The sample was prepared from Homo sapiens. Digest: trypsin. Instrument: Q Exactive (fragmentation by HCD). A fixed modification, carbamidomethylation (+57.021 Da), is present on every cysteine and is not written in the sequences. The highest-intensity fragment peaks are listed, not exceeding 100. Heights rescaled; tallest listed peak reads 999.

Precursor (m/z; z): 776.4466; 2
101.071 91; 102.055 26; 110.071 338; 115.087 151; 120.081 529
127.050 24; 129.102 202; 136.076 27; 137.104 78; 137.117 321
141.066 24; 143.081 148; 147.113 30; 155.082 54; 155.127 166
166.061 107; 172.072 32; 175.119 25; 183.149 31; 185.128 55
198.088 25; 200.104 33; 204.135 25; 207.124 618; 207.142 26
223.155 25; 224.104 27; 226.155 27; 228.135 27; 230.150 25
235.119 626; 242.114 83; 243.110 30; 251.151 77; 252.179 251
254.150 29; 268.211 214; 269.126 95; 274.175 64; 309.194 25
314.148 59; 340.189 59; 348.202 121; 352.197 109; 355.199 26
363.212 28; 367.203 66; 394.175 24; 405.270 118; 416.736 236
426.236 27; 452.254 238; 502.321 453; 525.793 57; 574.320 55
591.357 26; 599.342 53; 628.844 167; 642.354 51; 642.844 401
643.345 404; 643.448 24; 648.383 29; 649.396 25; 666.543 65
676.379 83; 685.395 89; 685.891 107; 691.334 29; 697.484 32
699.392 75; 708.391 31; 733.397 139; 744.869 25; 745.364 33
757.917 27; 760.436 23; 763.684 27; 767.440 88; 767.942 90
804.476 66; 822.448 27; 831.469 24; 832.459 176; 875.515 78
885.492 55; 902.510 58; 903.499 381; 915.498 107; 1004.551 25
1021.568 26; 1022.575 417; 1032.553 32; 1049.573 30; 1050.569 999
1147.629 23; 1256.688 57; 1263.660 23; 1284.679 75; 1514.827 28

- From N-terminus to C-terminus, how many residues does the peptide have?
  Length: 14 residues.

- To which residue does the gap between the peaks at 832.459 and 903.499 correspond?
  A gap of 71.040 fits alanine (A), residue mass 71.037.

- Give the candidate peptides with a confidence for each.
  R[+10.0083]ANPQVGVAFPHIK[+8.0142] - firm

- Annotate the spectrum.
  1050.57 b10; 235.12 internal PH; 207.12 internal PH-CO; 120.08 imm. F; 502.32 y4; 1022.58 a10; 643.35 b12++ isotope; 642.84 b12++; 903.50 b9; 110.07 imm. H; 137.12 y1-H2O; 452.25 b9++; 416.74 b8++; 268.21 y2; 832.46 b8; 155.13 y1; 733.40 b7; 348.20 internal PHI; 405.27 y3; 352.20 b3; 101.07 imm. Q; 767.94 p-NH3++; 767.44 p-H2O++; 676.38 b6; 251.15 internal HI; 699.39 b13++; 1284.68 b12; 804.48 a8; 367.20 b7++; 1256.69 a12; 525.79 b10++; 574.32 b11++; 885.49 b9-H2O; 1032.55 b10-H2O; 648.38 a6; 228.14 internal QV; 223.16 internal HI-CO; 649.40 y5; 1147.63 b11

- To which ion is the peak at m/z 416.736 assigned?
  Identity of m/z 416.736: b8++ - the first 8 residues (RANPQVGV), charge 2+.